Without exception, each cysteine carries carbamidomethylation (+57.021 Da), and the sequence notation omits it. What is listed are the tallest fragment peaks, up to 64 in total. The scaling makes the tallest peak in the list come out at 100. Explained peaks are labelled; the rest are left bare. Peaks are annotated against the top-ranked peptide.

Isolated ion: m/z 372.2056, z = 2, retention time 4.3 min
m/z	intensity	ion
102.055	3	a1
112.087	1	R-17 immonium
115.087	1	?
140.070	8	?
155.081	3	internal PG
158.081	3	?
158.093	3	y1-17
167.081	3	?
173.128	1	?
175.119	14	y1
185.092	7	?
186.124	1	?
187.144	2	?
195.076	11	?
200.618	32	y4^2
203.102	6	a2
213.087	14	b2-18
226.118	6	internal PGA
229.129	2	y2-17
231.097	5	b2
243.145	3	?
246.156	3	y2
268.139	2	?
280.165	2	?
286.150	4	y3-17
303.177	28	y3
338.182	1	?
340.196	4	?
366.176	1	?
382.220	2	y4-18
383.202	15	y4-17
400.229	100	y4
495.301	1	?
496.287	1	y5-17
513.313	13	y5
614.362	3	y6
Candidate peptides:
  ETLPGAR, probability 99%
Monoisotopic mass: 742.3974 Da
Share of listed intensity explained: 83%
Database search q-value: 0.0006
Precursor neutral mass: 742.397 Da
Order not shown by the fragments: none

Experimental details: The peptides come from proteins digested with trypsin. Recorded on Orbitrap Fusion Lumos.